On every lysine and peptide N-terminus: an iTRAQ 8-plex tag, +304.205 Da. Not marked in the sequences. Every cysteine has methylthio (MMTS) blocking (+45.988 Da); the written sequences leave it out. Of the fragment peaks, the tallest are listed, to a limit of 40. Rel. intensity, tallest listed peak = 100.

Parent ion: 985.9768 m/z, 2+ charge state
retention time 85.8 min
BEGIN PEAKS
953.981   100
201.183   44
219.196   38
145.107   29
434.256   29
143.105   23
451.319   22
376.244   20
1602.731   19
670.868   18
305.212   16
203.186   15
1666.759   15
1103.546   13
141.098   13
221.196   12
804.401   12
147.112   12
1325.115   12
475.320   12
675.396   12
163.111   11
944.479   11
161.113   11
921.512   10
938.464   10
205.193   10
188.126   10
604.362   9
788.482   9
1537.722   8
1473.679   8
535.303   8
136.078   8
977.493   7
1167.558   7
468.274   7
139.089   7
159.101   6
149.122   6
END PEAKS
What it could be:
* ETQEM[Oxidation]LDFCGK (prob. 90%)
Modifications: oxidation on M5
Formula: C69[13C]14H135N19[15N]2O27S3
Precursor error: -0.9 ppm
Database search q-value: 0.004
Order not shown by the fragments: Q3-D7, F8-G10
What each peak is: 451.319 y1, 804.401 y4, 1537.722 y10, 434.256 b1, 535.303 b2, 1167.558 b7, 1103.546 b7-CH4SO, 953.981 p-CH4SO^2+, 305.212 whole tag

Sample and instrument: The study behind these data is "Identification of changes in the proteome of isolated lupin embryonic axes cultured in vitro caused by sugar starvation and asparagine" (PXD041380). Organisms in this study: Lupinus albus and Lupinus mutabilis. Experimental condition: material: embryonic axes; time: 96 h in vitro culture; medium: Heller medium. Proteins were cut into peptides with trypsin. The measurements were made on Q Exactive.